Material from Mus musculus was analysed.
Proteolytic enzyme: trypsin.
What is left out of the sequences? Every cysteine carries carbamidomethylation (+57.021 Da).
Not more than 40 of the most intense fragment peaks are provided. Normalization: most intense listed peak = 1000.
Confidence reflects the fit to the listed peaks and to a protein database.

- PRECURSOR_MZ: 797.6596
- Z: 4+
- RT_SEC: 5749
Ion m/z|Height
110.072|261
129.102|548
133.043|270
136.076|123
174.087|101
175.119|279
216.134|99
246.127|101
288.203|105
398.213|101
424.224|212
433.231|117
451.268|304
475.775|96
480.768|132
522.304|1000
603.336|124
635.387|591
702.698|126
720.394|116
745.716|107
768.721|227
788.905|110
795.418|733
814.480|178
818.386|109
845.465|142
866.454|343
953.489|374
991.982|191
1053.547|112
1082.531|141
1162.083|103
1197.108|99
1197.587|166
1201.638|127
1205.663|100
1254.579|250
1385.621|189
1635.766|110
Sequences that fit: {"NSKPVHTTILNPHIHLMGDESACIAYIR": "high"}
Modifications: only the fixed ones | Chemical formula: C139H223N41O41S2 | Monoisotopic mass: 3186.6067 Da | Intensity explained: 82% | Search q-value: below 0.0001 | Order not shown by the fragments: N1-T8, I9-N11, P12-H13, G18-D19
Labelled peaks:
| m/z | ion |
|---|---|
| 175.119 | y1 +R |
| 288.203 | y2 +I |
| 451.268 | y3 +Y |
| 522.304 | y4 +A |
| 635.387 | y5 +I |
| 795.418 | y6 +C |
| 398.213 | y6++ |
| 866.454 | y7 +A |
| 953.489 | y8 +S |
| 1082.531 | y9 +E |
| 1254.579 | y11 +GD |
| 1385.621 | y12 +M |
| 1635.766 | y14 +HL |
| 818.386 | y14++ |
| 991.982 | y17++ +PHI |
| 1162.083 | y20++ +ILN |
| 433.231 | b8++ |
| 1205.663 | b11 +ILN |
| 603.336 | b11++ |
| 720.394 | b13++ +PH |
| 845.465 | b15++ +IH |
| 1053.547 | b19++ |
| 702.698 | b19+++ |
| 745.716 | b20+++ +E |
| 1197.108 | b22++ +SA |
| 424.224 | b8-H2O++ |
| 480.768 | b9-H2O++ |
| 174.087 | a2 |
| 216.134 | int(SK) |
| 110.072 | H immonium |
| 133.043 | C(cam) immonium |
| 136.076 | Y immonium |